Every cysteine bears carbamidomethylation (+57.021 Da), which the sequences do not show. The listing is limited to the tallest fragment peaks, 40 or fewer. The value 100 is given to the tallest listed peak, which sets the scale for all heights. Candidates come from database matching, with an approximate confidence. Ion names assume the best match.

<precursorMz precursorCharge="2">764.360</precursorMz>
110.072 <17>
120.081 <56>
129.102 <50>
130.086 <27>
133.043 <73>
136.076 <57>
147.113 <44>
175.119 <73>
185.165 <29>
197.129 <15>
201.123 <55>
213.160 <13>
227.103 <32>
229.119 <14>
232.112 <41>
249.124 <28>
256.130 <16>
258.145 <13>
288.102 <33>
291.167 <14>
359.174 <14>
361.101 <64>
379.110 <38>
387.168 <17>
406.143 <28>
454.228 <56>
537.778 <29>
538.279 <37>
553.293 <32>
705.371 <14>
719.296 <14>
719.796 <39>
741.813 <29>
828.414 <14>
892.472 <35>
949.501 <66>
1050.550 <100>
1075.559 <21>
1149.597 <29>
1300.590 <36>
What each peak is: y1-H2O+ 129.102; y1-NH3+ 130.086; C(cam) immonium 133.043; Y immonium 136.076; y1+ 147.113; int TGP 256.130; int VTG 258.145; y3+ 291.167; b3-H2O+ 361.101; b3+ 379.110; y4+ 454.228; y5+ 553.293; y8+ 892.472; y9+ 949.501; y10+ 1050.550; y11+ 1149.597
Peptide candidates:
#1 MSCVTGPEIVYSGK (prob. 99%)
Theoretical neutral mass: 1526.7109 Da | Explained intensity: 51% | Cleavages seen: 8 of 13 | Protein: Nuclear pore complex protein Nup155 (NUP155, O75694) | Precursor neutral mass: 1526.705 Da | Order not shown by the fragments: M1-C3, P7-I9, S12-G13

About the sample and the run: In terms of species, the sample is from Homo sapiens. Experimental condition: material: cord blood-derived erythroid cells; fraction: SCX fraction 2; method: Q Exactive, label-free. Fragmentation was carried out by HCD.